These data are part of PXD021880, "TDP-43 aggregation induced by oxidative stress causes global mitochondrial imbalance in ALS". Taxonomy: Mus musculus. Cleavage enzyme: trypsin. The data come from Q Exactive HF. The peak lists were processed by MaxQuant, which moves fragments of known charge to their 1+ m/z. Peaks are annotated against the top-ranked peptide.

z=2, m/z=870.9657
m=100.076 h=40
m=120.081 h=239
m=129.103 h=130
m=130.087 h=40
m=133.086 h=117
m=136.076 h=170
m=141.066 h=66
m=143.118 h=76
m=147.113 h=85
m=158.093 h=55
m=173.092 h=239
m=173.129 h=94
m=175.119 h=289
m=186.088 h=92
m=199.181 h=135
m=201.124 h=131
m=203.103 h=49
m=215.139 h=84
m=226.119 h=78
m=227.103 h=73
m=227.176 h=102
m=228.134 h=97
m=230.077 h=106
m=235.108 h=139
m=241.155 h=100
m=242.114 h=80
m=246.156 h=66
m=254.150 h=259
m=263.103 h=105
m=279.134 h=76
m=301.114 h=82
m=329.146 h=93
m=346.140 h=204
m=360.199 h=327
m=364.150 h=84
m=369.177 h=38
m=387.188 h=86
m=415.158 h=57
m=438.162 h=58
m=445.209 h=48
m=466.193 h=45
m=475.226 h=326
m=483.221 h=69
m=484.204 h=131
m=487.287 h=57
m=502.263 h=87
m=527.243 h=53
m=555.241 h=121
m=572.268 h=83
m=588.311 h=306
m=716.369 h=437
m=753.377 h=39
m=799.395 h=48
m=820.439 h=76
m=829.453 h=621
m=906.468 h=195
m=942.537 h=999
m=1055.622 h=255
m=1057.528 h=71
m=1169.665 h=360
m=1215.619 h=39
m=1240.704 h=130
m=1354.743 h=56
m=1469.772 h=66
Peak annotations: 158.093 -> y1-NH3 | 173.092 -> b2 | 173.129 -> internal TV-CO | 175.119 -> y1 | 186.088 -> internal NA | 199.181 -> internal IL-CO | 201.124 -> internal TV | 227.176 -> internal IL | 228.134 -> internal NI | 230.077 -> internal DN | 246.156 -> y2 | 254.150 -> b3-H2O | 301.114 -> internal DNA | 329.146 -> internal VDN | 360.199 -> y3 | 369.177 -> b4-H2O | 387.188 -> b4 | 415.158 -> internal DNAN | 475.226 -> y4 | 483.221 -> b5-H2O | 484.204 -> b5-NH3 | 555.241 -> b6-NH3 | 572.268 -> b6 | 588.311 -> y5 | 716.369 -> y6 | 799.395 -> b8 | 829.453 -> y7 | 942.537 -> y8 | 1055.622 -> y9 | 1169.665 -> y10 | 1240.704 -> y11 | 1354.743 -> y12 | 1469.772 -> y13
Top hit: ATVDNANILLQIDNAR
Match confidence: very high
Modifications: none
Formula: C73H125N23O26
Calculated mass: 1739.9166 Da
Precursor error: +0.1 ppm
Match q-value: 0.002
Taxon: Homo sapiens
Specificity: one end was not made by the enzyme
Order not shown by the fragments: A1-T2